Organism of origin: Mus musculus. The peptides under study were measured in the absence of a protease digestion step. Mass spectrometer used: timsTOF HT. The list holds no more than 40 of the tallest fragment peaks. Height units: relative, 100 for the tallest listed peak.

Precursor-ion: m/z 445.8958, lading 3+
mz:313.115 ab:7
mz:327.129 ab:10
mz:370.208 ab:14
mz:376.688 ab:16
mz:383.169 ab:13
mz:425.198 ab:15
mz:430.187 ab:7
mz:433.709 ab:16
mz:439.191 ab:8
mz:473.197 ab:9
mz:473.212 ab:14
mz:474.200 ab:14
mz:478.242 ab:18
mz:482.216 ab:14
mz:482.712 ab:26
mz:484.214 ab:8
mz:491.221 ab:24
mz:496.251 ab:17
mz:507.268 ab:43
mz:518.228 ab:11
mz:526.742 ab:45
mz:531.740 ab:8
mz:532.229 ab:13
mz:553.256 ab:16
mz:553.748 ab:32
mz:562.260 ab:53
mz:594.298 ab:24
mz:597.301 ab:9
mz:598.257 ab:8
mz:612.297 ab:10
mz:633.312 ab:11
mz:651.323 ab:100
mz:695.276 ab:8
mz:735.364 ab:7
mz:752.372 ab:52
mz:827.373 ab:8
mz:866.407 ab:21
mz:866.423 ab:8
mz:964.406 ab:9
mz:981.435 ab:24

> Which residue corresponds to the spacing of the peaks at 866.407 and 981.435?
For a gap of 115.028, the match is aspartate (D), with residue mass 115.027.

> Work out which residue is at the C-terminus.
H (histidine).

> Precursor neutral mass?
1334.666 Da, obtained as 3 × (m/z − 1.00728).

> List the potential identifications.
* LVAADNTGSHTLH 0.99

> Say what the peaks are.
y6 651.323, y11++ 562.260, y7 752.372, y10++ 526.742, y4 507.268, y11-NH3++ 553.748, y9-NH3++ 482.712, y5 594.298, y9 981.435, y9++ 491.221, y8 866.407, y11-H2O++ 553.256, y8++ 433.709, y7++ 376.688, y8-NH3++ 425.198, y3 370.208, y9-H2O++ 482.216, TGSH internal 383.169, y10-NH3++ 518.228, y6-H2O 633.312, y9-NH3 964.406

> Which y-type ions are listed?
y3, y4, y5, y6, y7, y8, y9, y10 and y11.

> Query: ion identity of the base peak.
The ion observed at m/z 651.323 is y6. It represents the last 6 residues (GSHTLH), charge 1+.

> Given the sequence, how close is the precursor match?
theoretical_mz=445.8932; error=+5.8 ppm.